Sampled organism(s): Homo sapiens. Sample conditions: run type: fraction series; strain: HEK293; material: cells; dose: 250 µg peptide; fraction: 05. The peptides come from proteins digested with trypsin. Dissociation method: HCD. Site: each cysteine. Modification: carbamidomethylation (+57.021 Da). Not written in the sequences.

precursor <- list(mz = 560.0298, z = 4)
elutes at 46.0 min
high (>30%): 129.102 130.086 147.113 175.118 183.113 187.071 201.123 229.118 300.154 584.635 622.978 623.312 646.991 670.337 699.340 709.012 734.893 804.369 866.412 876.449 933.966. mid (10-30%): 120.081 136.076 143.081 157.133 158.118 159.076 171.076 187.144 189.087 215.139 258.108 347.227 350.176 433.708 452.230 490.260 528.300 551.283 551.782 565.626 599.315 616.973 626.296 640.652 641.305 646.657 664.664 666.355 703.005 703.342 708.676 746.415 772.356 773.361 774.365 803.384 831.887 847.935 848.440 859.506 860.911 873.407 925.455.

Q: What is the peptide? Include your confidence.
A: {"LDAADGPEHGRPATHLHDTVK": "99%"}

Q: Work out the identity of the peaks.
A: 129.102 y1-H2O | 130.086 y1-NH3 | 143.081 int(AA) | 147.113 y1 | 159.076 int(DA-CO) | 187.071 int(DA) | 201.123 a2 | 229.118 b2 | 258.108 int(DAA) | 300.154 b3 | 347.227 y3 | 490.260 y13^3 | 551.283 y10-NH3^2 | 551.782 y10-NH3^2 isotope | 565.626 y15^3 | 584.635 y16^3 | 599.315 y5 | 622.978 y17^3 | 623.312 y17^3 isotope | 646.657 y18^3 | 646.991 y18^3 isotope | 666.355 y12^2 | 670.337 y19^3 | 708.676 y20^3 | 709.012 y20^3 isotope | 734.893 y13^2 | 847.935 y15^2 | 848.440 y15^2 isotope | 876.449 y16^2 | 925.455 y17-NH3^2 | 933.966 y17^2

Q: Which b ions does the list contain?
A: b2 and b3.